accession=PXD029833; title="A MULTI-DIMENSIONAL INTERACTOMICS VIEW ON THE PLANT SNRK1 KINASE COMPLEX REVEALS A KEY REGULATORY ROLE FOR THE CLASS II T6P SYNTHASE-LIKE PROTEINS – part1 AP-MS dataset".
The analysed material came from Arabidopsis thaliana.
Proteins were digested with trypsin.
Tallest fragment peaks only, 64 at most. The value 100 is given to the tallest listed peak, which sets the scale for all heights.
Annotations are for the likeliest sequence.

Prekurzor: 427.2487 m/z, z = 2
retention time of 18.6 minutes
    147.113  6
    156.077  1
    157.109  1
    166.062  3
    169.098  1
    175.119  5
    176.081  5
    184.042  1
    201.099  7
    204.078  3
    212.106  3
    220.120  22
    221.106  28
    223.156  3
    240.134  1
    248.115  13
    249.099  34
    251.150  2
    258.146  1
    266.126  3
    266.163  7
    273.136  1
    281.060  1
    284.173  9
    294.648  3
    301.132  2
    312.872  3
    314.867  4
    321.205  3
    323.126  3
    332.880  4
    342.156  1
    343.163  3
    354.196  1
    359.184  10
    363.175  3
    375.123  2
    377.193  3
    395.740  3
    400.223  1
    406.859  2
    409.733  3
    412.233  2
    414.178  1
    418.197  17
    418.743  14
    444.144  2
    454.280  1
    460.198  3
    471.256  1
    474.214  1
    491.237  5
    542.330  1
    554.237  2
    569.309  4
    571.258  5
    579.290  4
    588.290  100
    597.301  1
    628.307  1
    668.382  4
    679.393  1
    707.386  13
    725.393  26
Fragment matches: y1 +K 147.11, y2 +H 284.17, y4 +AV 454.28, y5 +D 569.31, y6 +V 668.38, y7 +G 725.39, b4 400.22, b5 +A 471.26, b7 +VH 707.39, b7 2+ 354.20, y2-H2O 266.16, b2-NH3 169.10, a7 679.39, p-NH3 2+ 418.74
Peptide: KGVDAVHK
Confidence: 0.99
Mods: none
Molecular formula: C37H64N12O11
Calculated monoisotopic mass: 852.4818 Da
Precursor error: +1.3 ppm
Share of listed intensity explained: 21%
Backbone bonds with an ion: 7 of 7
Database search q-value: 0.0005
Observed mass: 852.483 Da
Residues the ladder does not order: none